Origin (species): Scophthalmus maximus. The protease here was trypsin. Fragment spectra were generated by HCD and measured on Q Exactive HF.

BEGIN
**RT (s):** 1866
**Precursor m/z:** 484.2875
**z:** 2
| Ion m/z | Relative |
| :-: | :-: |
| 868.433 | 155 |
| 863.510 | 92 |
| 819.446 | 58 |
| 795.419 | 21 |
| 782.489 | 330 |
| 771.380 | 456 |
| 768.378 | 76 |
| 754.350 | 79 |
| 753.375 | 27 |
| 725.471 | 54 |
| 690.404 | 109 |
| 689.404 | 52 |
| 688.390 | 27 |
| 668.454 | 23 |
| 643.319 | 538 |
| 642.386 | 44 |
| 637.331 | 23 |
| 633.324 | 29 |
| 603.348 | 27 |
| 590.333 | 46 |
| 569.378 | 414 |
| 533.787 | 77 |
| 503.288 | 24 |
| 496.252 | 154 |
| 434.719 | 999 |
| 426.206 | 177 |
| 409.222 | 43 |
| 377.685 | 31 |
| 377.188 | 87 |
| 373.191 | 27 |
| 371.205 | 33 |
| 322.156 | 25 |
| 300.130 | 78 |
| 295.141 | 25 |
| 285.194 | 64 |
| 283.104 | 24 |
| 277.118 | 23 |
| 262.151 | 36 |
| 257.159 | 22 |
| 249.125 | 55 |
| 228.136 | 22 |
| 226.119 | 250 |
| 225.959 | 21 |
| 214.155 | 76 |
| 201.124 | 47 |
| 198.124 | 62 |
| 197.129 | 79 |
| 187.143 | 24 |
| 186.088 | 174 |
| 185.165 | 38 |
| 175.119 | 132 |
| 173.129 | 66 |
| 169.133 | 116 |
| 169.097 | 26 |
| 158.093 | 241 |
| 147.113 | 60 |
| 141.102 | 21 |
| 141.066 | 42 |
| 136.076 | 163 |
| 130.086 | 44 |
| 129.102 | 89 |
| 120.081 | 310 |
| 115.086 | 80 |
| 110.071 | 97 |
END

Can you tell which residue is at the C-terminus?
Arginine, R.

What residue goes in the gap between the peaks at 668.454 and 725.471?
Difference 57.017, in line with glycine (G) (residue mass 57.021).

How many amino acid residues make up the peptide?
Its length is 10 residues.

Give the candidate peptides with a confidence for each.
{"NAGGVPALLR": 0.99}

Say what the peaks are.
a2	158.09
y1	175.12
b2	186.09
b4-NH3	283.10
y5^2	285.19
b4	300.13
b6	496.25
y5	569.38
y6	668.45
y7	725.47
y8	782.49
Probably mixed in: VPQFSFSR (2+), giving b2 197.13, y2 262.15, y3 409.22, y5 643.32, y6 771.38, y7 868.43